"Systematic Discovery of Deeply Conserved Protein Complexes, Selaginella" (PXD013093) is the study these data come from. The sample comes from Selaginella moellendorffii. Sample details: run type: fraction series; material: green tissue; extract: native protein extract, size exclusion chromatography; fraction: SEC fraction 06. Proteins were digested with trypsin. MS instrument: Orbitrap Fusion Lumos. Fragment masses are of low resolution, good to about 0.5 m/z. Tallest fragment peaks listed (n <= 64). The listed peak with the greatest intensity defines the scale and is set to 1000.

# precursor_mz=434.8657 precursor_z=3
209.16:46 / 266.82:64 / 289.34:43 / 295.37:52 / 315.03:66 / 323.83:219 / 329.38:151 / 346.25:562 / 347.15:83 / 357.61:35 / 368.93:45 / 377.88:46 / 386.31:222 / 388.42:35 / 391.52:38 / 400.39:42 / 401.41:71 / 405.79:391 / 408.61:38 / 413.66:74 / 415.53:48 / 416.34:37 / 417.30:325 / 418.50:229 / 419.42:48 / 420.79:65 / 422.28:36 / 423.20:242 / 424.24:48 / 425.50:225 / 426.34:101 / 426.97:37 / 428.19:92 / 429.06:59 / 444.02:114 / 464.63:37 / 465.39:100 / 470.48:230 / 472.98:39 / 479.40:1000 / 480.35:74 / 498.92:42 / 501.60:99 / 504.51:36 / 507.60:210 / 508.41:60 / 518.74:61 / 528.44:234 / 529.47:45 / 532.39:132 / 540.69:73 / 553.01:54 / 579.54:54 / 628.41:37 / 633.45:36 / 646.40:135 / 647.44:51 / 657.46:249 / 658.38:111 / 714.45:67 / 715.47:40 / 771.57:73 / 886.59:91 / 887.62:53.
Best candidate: NHYIEGGDAGNR
Posterior probability: 99%
Mods: none
Elemental formula: C53H79N19O20
Matched intensity: 57%
Peak annotations:
y2	289.34
y3	346.25
y4	417.30
y5	532.39
y6 2+	295.37
y7	646.40
y7 2+	323.83
y8 2+	388.42
b4	528.44
b5	657.46
b6	714.45
b7	771.57
b7 2+	386.31
b8	886.59
b8 2+	444.02
b9 2+	479.40
y7-H2O	628.41
b9-H2O 2+	470.48
b5 2+ or y3-NH3	329.38
b4 isotope	529.47
y7 isotope	647.44
b5 isotope	658.38
b6 isotope	715.47
b8 isotope	887.62